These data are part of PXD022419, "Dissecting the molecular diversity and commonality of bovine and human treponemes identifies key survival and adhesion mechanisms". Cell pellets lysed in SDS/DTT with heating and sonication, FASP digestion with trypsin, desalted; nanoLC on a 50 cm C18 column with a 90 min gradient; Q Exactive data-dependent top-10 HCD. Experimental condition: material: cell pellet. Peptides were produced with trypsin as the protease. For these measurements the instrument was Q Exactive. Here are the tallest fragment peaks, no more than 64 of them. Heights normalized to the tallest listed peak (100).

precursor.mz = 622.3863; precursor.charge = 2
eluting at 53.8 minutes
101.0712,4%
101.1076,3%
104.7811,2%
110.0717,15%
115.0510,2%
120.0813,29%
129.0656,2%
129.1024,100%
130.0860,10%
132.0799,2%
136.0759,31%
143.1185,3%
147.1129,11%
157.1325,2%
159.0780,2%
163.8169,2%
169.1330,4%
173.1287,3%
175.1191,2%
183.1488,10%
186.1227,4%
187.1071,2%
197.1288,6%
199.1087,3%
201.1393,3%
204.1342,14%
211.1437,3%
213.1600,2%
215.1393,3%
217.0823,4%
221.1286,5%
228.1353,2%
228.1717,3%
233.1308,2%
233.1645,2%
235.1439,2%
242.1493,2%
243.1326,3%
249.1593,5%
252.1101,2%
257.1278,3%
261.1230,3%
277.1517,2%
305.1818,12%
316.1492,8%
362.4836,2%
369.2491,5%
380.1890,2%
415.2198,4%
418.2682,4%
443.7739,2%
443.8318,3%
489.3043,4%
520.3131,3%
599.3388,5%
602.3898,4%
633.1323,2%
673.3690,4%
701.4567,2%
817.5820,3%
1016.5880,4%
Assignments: [(129.1024, "y1-H2O+"), (204.1342, "y2+"), (305.1818, "y3+"), (147.1129, "y1+"), (130.0860, "y1-NH3+"), (489.3043, "y5+"), (602.3898, "y6+"), (418.2682, "y4+"), (186.1227, "y2-H2O+"), (1016.5880, "y10+"), (101.1076, "a1+"), (228.1717, "b2+"), (211.1437, "b2-NH3+"), (701.4567, "y7+"), (187.1071, "y2-NH3+")]
Proposed sequence: KVTDVVLALTGK (prob. 0.99)
Modified residues: none; Monoisotopic mass: 1242.7547 Da; Bond coverage: 8 of 11; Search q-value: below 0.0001